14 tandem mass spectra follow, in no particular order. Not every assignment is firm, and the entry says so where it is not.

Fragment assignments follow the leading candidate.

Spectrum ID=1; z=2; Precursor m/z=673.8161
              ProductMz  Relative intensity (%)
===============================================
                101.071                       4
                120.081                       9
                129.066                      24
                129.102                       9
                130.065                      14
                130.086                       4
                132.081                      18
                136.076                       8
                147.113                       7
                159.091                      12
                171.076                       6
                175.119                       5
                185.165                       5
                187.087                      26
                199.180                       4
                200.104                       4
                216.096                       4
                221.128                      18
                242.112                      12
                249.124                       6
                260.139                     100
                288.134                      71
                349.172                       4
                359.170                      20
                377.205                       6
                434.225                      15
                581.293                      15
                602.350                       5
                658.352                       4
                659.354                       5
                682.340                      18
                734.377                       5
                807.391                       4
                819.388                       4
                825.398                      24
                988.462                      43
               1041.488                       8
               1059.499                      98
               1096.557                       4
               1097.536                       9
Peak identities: imm(F) = 120.081; y1-18 = 129.102; y1-17 = 130.086; imm(Y) = 136.076; y1 = 147.113; imm(W) = 159.091; internal TF-28 = 221.128; internal TF = 249.124; a2 = 260.139; b2 = 288.134; b3 = 359.170; y3 = 377.205; y4 = 434.225; y5 = 581.293; y6 = 682.340; y7-18 = 807.391; y7 = 825.398; y8 = 988.462; y9-18 = 1041.488; y9 = 1059.499
Matches:
* TWAYE[+14.0157]TFGTEK - 90%
Calculated mass: 1345.6190 Da
Precursor error: -1.0 ppm
Intensity explained: 75%
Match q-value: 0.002
Measured neutral mass: 1345.618 Da
Residues whose order the peaks leave open: T1-W2, T9-E10

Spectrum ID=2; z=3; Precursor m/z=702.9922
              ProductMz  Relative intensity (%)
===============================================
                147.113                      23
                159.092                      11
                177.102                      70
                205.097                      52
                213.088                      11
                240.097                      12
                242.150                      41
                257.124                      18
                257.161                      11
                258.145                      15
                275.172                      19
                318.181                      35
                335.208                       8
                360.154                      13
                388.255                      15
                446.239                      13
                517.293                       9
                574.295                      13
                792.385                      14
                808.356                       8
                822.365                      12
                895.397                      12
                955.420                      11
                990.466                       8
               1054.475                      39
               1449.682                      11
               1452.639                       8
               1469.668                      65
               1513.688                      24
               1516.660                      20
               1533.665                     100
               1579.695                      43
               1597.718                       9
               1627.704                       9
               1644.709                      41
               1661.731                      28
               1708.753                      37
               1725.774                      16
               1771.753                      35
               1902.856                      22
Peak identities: y1 = 147.113; a2 = 177.102; b2 = 205.097; internal LQ = 242.150; internal QQ = 257.124; y2-18 = 257.161; y2-17 = 258.145; y2 = 275.172; b3 = 318.181; y3 = 388.255; b4 = 446.239; y4 = 517.293; b5 = 574.295; y6 = 792.385; y13-18^2 = 822.365; y14^2 = 895.397; y12 = 1533.665; y13-64 = 1597.718; y13-17 = 1644.709; y13 = 1661.731; y14-64 = 1725.774; y14-18 = 1771.753; y15 = 1902.856
Matches:
* GFLQQPDFVNMM[+15.9949]QEIQK with a potassium ion in place of a proton (+37.956 Da) (unlocalised) - 85%
* GFLQQPDFVNM[+15.9949]MQEIQK plus a potassium ion in place of a proton (+37.956 Da), site not determined - 5%
Too few site-determining ions to place the modification firmly.
Measured neutral mass: 2105.955 Da

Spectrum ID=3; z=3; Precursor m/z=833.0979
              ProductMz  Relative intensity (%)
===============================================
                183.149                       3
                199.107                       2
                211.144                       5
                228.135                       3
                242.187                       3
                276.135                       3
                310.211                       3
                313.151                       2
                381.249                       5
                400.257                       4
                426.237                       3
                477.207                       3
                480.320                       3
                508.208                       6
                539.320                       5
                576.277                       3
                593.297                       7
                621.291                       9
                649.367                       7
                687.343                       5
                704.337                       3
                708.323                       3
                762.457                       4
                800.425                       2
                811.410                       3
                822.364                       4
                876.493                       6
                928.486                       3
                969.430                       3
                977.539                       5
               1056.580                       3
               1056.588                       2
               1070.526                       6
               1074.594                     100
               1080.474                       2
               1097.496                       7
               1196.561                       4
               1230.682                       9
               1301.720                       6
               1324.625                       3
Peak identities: internal PT = 199.107; internal QV = 228.135; b2 = 242.187; internal FQ = 276.135; internal PTN = 313.151; internal PTNI = 426.237; internal SNFQ = 477.207; b4 = 508.208; a5 = 593.297; b5 = 621.291; y5 = 649.367; internal PTNINF = 687.343; b6 = 708.323; y6 = 762.457; b7 = 822.364; y7 = 876.493; b8 = 969.430; y8 = 977.539; y9-18 = 1056.580; y9 = 1074.594; b9-17 = 1080.474; b9 = 1097.496; b10 = 1196.561; y11 = 1230.682; y12 = 1301.720; b12 = 1324.625
Matches:
* LKDC[+47.9847]LSNFQVAGVPTNINFLQK - 85%
* something else - 15%
Calculated mass: 2496.2683 Da
Precursor error: +1.4 ppm
Intensity explained: 81%
Measured neutral mass: 2496.272 Da
Residues whose order the peaks leave open: L1-K2, D3-C4, N18-K22

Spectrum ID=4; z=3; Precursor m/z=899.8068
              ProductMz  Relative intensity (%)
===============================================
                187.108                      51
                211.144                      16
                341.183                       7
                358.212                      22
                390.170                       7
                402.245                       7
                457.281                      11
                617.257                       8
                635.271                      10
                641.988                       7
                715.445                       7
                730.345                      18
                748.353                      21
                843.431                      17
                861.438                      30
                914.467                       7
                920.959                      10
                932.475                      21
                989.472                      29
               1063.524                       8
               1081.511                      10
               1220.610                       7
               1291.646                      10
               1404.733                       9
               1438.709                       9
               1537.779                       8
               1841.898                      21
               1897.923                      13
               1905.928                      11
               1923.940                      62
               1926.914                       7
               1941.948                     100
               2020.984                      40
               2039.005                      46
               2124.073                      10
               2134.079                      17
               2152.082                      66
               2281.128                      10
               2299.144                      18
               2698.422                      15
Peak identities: no ion series assigned
Matches: no peptide assigned
Measured neutral mass: 2696.399 Da

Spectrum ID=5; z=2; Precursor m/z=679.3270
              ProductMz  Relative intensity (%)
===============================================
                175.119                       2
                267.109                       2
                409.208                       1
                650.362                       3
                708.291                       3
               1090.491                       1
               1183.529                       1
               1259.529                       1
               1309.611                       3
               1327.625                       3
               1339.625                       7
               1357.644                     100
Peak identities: y1 = 175.119; y6 = 650.362; b7 = 708.291; b12 = 1183.529; precursor = 1357.644
Matches:
* AGQQVSDGSALFR plus a sodium ion in place of a proton (+21.982 Da), site not determined - 40%
* something else - 60%
Measured neutral mass: 1356.639 Da

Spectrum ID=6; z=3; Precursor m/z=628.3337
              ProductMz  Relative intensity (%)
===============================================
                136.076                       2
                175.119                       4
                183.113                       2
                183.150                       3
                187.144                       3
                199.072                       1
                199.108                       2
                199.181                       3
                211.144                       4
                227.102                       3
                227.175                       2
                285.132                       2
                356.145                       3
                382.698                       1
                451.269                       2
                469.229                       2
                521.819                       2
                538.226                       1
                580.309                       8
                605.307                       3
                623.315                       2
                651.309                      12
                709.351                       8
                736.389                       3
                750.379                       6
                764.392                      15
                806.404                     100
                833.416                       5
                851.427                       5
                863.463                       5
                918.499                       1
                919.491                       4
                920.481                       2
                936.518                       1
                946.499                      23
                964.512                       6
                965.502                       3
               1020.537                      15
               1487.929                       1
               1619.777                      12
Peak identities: imm(Y) = 136.076; y1 = 175.119; a2 = 183.150; internal PE-28 = 199.108; b2 = 211.144; internal PE = 227.102; internal PEE = 356.145; y3 = 451.269; internal IPEE = 469.229; internal PPNS[+27.9949]N = 538.226; y4 = 580.309; a6 = 623.315; b6 = 651.309; y5 = 709.351; b7 = 764.392; y6 = 806.404; b8 = 863.463; y7 = 919.491; a9 = 936.518; b9-18 = 946.499; b9 = 964.512; y8 = 1020.537
Matches:
* IPPNS[+27.9949]NLVTIPEEIYR - 60%
* [+27.9949]-IPPNSNLVTIPEEIYR - 15%
* something else - 25%
Too few site-determining ions to place the modification firmly.
Measured neutral mass: 1881.979 Da

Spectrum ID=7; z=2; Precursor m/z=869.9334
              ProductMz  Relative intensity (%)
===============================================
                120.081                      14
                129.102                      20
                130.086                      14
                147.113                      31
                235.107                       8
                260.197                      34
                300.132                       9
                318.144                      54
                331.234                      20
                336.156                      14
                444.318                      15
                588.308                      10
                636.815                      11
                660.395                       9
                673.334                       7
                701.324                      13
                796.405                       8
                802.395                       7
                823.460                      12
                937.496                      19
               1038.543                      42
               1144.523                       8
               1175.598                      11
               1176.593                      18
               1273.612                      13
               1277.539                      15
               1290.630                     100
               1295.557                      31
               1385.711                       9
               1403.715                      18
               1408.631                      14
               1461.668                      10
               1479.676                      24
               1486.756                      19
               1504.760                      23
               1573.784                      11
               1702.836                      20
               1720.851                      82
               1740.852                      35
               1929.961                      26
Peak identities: imm(F) = 120.081; y1-18 = 129.102; y1-17 = 130.086; y1 = 147.113; b2 = 235.107; y2 = 260.197; b3-18 = 318.144; y3 = 331.234; b3 = 336.156; y4 = 444.318; y10^2 = 588.308; y11-18^2 = 636.815; y6 = 660.395; a6 = 673.334; b6 = 701.324; y14^2 = 796.405; y7 = 823.460; y8 = 937.496; y9 = 1038.543; y10 = 1175.598; y11-17 = 1273.612; b11-18 = 1277.539; y11 = 1290.630; b11 = 1295.557; y12-18 = 1385.711; y12 = 1403.715; b12 = 1408.631; b13-18 = 1461.668; b13 = 1479.676; y13-18 = 1486.756; y13 = 1504.760; y14-18 = 1573.784
Matches:
* FSTLN[+0.9840]HTNYSELALK - 98%
Calculated mass: 1737.8574 Da
Precursor error: -2.9 ppm
Intensity explained: 76%
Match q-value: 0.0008
Measured neutral mass: 1737.852 Da
Residues whose order the peaks leave open: S10-E11

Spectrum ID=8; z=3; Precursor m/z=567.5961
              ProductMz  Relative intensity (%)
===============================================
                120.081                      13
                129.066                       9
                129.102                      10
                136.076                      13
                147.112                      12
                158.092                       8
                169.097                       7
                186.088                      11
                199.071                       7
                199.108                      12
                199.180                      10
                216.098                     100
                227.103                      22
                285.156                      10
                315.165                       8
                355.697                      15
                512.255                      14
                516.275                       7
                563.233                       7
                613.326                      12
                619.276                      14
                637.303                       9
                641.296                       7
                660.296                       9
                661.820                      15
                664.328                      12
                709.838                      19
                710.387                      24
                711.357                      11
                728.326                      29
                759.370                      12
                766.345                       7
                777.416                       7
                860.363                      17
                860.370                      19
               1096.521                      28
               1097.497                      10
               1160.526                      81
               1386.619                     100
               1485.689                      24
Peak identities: imm(F) = 120.081; y1-18 = 129.102; y1 = 147.112; internal PA = 169.097; b2-17 = 199.071; b2 = 216.098; b3 = 315.165; y4 = 512.255; y5 = 641.296; b6 = 660.296; y6-64 = 664.328; y6 = 728.326; y7-64 = 777.416; b8 = 860.370; y12 = 1386.619; y13 = 1485.689
Matches:
* TNVPEPAELSEFM[+15.9949]AK + a sodium ion in place of a proton (+21.982 Da) (site open) - 90%
Measured neutral mass: 1699.766 Da

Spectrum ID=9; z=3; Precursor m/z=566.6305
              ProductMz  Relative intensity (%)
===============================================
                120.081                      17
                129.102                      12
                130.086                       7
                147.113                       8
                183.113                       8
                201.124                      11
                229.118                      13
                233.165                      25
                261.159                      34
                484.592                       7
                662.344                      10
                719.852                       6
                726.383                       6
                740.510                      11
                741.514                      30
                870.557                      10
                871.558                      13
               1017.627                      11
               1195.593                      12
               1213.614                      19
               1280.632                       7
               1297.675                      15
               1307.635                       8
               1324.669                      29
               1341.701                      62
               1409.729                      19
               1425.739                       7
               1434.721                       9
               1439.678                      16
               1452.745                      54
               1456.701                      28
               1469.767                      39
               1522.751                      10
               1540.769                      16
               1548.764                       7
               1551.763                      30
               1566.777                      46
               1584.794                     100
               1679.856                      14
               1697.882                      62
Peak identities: no ion series assigned
Matches: no confident match
Measured neutral mass: 1696.870 Da

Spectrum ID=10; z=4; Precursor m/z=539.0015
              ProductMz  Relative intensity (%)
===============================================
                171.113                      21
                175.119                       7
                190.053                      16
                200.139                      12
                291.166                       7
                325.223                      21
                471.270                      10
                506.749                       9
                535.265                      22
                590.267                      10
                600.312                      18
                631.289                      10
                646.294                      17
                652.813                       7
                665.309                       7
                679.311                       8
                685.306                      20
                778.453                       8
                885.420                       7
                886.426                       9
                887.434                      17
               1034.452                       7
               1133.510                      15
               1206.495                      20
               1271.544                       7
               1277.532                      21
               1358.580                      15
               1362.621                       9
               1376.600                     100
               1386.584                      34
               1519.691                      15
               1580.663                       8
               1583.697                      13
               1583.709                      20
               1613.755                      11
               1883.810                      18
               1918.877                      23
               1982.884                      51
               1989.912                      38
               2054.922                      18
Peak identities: b2 = 171.113; y1 = 175.119; y4-64 = 471.270; y4 = 535.265; y5-64 = 600.312; y5-18 = 646.294; b10 = 1034.452; b11 = 1133.510; b13-18 = 1358.580; b13 = 1376.600; y13 = 1583.709; y16 = 1883.810; y17-64 = 1918.877; y17 = 1982.884; y18-64 = 1989.912
Matches:
* VAVDGQPESIVQDIENM[+15.9949]VR and a calcium ion in place of two protons (+37.947 Da), position not fixed by the fragments - 40%
* something else - 60%
Measured neutral mass: 2151.977 Da

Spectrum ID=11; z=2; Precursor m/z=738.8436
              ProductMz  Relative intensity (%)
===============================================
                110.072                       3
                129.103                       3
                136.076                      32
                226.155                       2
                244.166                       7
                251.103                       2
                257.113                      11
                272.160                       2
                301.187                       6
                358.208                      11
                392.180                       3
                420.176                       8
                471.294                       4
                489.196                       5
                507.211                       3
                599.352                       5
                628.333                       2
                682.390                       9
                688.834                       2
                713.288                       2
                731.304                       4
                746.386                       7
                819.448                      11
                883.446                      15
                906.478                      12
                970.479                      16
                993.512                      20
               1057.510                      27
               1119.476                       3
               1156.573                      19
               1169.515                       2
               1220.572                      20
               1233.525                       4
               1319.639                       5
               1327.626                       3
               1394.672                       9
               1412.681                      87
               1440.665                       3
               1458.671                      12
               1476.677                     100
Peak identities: imm(H) = 110.072; y1-18 = 129.103; imm(Y) = 136.076; y2-18 = 226.155; y2 = 244.166; b2 = 257.113; y3 = 301.187; y4 = 358.208; a3 = 392.180; b3 = 420.176; y5 = 471.294; b4-18 = 489.196; b4 = 507.211; y6 = 599.352; y7-64 = 682.390; b6-18 = 713.288; b6 = 731.304; y7 = 746.386; y8-64 = 819.448; y8 = 883.446; y9-64 = 906.478; y9 = 970.479; y10-64 = 993.512; y10 = 1057.510; b9 = 1119.476; y11-64 = 1156.573; b11-64 = 1169.515; y11 = 1220.572; b11 = 1233.525; y12 = 1319.639; precursor = 1476.677
Matches:
* [+27.9949]-EVYSSHM[+15.9949]QLGGPK - 90%
Calculated mass: 1475.6715 Da
Precursor error: +0.8 ppm
Intensity explained: 76%
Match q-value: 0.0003
Measured neutral mass: 1475.673 Da
Residues whose order the peaks leave open: P12-K13

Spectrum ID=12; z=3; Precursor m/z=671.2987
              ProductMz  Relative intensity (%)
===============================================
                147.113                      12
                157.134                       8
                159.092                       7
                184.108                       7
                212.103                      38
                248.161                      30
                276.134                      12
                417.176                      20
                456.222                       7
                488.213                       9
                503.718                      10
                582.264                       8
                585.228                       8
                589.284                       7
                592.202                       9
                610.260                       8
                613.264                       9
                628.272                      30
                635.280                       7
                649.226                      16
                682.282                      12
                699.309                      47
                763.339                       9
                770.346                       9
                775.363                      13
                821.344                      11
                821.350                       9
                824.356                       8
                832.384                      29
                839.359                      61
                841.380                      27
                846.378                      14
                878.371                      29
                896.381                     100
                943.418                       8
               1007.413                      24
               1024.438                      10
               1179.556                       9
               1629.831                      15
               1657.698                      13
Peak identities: y1 = 147.113; imm(W) = 159.092; internal PN-28 = 184.108; internal PN = 212.103; y2 = 248.161; internal FQ = 276.134; internal PFGD = 417.176; internal PNPF = 456.222; internal PFGDA = 488.213; y8-18^2 = 503.718; internal PEM[+15.9949]W[+31.9898] = 592.202; y4 = 613.264; internal PNPFGD = 628.272; internal PFGDAF = 635.280; b8 = 770.346; y6-64 = 775.363; y6-18 = 821.350; b9-17 = 824.356; y7-64 = 832.384; y6 = 839.359; b9 = 841.380; y7-18 = 878.371; y7 = 896.381; y8-17 = 1007.413; y8 = 1024.438
Matches:
* AAPNPFGDAFQGPEM[+15.9949]W[+31.9898]TK - 40%
* something else - 60%
Measured neutral mass: 2010.874 Da

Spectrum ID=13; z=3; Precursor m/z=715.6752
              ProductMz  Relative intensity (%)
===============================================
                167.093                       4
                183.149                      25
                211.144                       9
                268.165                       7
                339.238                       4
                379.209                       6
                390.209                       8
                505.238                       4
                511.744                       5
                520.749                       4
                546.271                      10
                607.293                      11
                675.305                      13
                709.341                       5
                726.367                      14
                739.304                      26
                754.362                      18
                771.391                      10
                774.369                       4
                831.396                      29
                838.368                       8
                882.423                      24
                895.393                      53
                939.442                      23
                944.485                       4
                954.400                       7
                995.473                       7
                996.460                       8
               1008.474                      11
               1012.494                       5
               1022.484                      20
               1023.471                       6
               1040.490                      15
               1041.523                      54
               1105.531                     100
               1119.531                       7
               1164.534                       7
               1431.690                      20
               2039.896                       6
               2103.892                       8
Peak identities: internal PI-28 = 183.149; internal PI = 211.144; internal PIG = 268.165; b3 = 379.209; y3 = 390.209; y4 = 505.238; b10-18^2 = 511.744; b10^2 = 520.749; b6 = 607.293; y6-64 = 675.305; a7 = 726.367; y6 = 739.304; b7 = 754.362; y7-64 = 774.369; y8-64 = 831.396; y7 = 838.368; b8 = 882.423; y8 = 895.393; b9 = 939.442; y9-64 = 944.485; y9 = 1008.474; a10 = 1012.494; b10-18 = 1022.484; b10-17 = 1023.471; b10 = 1040.490; y10 = 1105.531; b11-18 = 1119.531
Matches:
* AIH[+57.0215]GGNFQGTPIGVSM[+15.9949]DNTR - 55%
* [+57.0215]-AIHGGNFQGTPIGVSM[+15.9949]DNTR - 20%
* something else - 25%
Too few site-determining ions to place the modification firmly.
Measured neutral mass: 2144.004 Da

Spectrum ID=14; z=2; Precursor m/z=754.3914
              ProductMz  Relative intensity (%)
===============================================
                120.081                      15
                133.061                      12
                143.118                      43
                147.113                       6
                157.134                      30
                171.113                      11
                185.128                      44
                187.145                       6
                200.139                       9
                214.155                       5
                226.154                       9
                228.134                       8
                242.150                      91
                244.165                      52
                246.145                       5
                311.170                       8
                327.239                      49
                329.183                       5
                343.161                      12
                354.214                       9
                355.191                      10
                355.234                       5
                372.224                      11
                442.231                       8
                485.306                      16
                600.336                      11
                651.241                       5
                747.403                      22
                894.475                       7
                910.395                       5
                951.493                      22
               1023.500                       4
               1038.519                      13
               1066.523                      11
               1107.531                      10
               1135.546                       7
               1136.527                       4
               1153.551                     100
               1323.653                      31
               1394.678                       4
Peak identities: imm(F) = 120.081; internal GI-28 = 143.118; y1 = 147.113; a2 = 157.134; internal GI = 171.113; b2 = 185.128; a3 = 214.155; y2-18 = 226.154; b3 = 242.150; y2 = 244.165; a4 = 327.239; y3-18 = 354.214; b4 = 355.234; y3 = 372.224; y4 = 485.306; y5 = 600.336; y6 = 747.403; y7 = 894.475; y8 = 951.493; y9 = 1038.519; y10-18 = 1135.546; y10-17 = 1136.527; y10 = 1153.551; y12 = 1323.653
Matches:
* LAGIS[+27.9949]SGFFDLQPK - 70%
* LAGISS[+27.9949]GFFDLQPK - 15%
Too few site-determining ions to place the modification firmly.
Protein match: Phenylalanine ammonia-lyase 1 (PAL1, P35510)
Measured neutral mass: 1506.768 Da

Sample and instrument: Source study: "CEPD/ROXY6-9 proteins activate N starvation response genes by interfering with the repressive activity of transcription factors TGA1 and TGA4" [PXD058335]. Sample origin: Arabidopsis thaliana. The peptides result from digestion with trypsin. The mass spectrometer was Q Exactive HF. Fragment peaks have been charge-reduced to 1+ wherever their charge could be determined.